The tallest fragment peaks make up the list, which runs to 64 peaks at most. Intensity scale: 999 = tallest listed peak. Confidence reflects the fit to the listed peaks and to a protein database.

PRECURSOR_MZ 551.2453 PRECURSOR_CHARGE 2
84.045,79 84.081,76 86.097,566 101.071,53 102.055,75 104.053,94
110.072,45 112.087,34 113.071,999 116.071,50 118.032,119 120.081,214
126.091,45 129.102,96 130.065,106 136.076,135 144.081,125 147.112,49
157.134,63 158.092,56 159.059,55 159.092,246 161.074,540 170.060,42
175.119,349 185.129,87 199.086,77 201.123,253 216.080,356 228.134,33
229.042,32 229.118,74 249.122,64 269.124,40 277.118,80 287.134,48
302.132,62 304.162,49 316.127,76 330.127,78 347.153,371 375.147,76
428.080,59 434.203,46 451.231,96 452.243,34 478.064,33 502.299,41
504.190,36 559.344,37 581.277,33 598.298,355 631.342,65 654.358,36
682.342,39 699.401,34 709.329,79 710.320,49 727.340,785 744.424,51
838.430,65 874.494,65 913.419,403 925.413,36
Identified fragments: 175.119 y1, 304.162 y2, 451.231 y3, 598.298 y4, 727.340 y5, 913.419 y6, 375.147 b2, 504.190 b3, 158.092 y1-NH3, 287.134 y2-NH3, 434.203 y3-NH3, 581.277 y4-NH3, 709.329 y5-H2O, 710.320 y5-NH3, 161.074 a1, 347.153 a2, 249.122 internal EF-CO, 277.118 internal EF, 316.127 internal WE, 84.045 imm(E-H2O), 102.055 imm(E), 104.053 imm(M), 112.087 imm(R-NH3), 120.081 imm(F), 159.092 imm(W)
Top hit: (+57.02)-MWEFFER [leaning, 80%]; else M(+57.02)WEFFER [doubtful, 10%]
Positional isomers that this scan does not fully resolve.
Precursor neutral mass: 1100.476 Da

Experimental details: Proteins were subjected to digestion with trypsin. MS2 fragmentation method: HCD.